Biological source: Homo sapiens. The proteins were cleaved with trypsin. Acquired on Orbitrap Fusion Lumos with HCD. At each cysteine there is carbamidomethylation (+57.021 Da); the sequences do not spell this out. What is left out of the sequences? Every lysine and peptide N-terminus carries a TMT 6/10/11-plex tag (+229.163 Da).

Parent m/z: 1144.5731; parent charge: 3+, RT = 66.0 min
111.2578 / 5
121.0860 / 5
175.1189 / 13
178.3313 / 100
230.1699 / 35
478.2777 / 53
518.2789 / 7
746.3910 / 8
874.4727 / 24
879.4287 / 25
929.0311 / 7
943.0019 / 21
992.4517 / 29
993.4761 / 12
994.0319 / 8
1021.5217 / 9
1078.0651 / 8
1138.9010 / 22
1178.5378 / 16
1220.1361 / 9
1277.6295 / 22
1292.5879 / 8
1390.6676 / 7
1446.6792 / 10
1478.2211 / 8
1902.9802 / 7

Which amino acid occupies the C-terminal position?
The residue is arginine (R).

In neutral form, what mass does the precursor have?
That works out to 3430.697 Da: (m/z − 1.00728) × 3.

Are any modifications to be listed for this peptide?
No reportable modification.

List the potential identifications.
SNSVEMDWVLKHTGPNSPDTANDGFVR (prob. 99%)

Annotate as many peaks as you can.
m/z 175.12: y1
m/z 230.17: tag ion
m/z 478.28: y4
m/z 518.28: b3
m/z 746.39: b5
m/z 874.47: b11++
m/z 879.43: y8
m/z 943.00: b12++
m/z 992.45: b7
m/z 1021.52: y17++
m/z 1078.07: y18++
m/z 1138.90: precursor-NH3+++
m/z 1178.54: b8
m/z 1292.59: y12
m/z 1390.67: b10
m/z 1446.68: y14

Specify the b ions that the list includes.
b3, b5, b7, b8, b10, b11 and b12.

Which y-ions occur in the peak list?
y1, y4, y8, y12, y14, y17 and y18.